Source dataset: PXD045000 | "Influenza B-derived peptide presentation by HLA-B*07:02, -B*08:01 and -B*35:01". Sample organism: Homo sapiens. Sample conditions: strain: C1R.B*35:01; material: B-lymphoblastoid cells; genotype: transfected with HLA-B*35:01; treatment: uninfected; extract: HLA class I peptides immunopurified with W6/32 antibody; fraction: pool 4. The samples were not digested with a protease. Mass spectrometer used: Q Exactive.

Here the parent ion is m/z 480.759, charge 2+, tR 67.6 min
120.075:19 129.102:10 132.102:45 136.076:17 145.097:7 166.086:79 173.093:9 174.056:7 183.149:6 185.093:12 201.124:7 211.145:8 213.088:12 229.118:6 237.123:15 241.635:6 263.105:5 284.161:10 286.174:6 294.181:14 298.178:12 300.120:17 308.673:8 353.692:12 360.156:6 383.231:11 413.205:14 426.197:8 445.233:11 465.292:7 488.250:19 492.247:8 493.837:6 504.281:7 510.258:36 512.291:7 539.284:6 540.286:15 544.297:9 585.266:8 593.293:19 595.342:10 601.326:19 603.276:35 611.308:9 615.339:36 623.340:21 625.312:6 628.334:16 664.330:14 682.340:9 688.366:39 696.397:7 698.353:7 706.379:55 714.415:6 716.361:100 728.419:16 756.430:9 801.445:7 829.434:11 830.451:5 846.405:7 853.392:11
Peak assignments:
* 166.086 = y_1 +F
* 237.123 = y_2 +A
* 211.145 = b_2 +IP
* 413.205 = b_4 +DS
* 510.258 = b_5 +P
* 623.340 = b_6 +I
* 492.247 = b_5-18
* 706.379 = b_7-18
* 183.149 = a_2
* 298.178 = a_3
* 595.342 = a_6
* 286.174 = ITA internal
* 300.120 = PDS internal
* 383.231 = PITA internal
* 611.308 = PDSPIT internal
ID: IPDSPITAF
Match confidence: likely, 75%
Lower-ranked matches: IPSPLDTAF (long shot, 25%)
Another sequence also explains some of the peaks.
Neutral mass: 959.503 Da